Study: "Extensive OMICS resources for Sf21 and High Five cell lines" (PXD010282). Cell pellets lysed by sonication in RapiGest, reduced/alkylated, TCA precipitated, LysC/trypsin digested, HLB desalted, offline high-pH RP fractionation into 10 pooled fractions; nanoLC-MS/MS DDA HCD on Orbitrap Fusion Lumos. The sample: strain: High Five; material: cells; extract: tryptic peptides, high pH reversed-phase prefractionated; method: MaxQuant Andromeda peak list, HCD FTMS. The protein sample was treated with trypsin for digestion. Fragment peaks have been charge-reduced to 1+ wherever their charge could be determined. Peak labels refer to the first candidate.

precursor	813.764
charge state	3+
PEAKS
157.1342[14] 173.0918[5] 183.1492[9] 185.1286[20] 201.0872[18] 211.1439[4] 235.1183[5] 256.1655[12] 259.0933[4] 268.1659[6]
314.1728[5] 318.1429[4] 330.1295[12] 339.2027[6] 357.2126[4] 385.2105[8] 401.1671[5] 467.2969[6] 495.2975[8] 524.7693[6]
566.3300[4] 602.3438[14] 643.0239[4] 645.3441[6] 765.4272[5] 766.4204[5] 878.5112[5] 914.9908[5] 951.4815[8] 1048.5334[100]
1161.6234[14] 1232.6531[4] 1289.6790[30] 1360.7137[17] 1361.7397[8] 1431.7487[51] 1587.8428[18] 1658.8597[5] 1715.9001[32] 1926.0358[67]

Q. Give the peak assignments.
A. a(2) (157.13), internal AE-28 (173.09), internal PL-28 (183.15), b(2) (185.13), internal AE (201.09), internal PL (211.14), internal PH (235.12), b(3) (256.17), internal EE (259.09), internal PLG (268.17), internal LAE (314.17), internal AEE (330.13), internal PLGA (339.20), a(4) (357.21), b(4) (385.21), y(9)^2+ (524.77), y(5) (602.34), y(12)^2+ (645.34), y(19)^2+ (914.99), y(8) (951.48), y(9) (1048.53), y(10) (1161.62), y(11) (1232.65), y(12) (1289.68), y(13) (1360.71), y(14) (1431.75), y(16) (1587.84), y(18) (1715.90), y(20) (1926.04)

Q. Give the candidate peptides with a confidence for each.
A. ALAEEPLGAGVAAGALPHPDAWLGR
Confidence: firm

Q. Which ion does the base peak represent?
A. m/z 1048.5334 is y(9): the last 9 residues (PHPDAWLGR), charge 1+.

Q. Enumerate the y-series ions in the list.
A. y5, y8, y9, y10, y11, y12, y13, y14, y16, y18, y19 and y20.

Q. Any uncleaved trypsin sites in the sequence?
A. Missed sites: 0.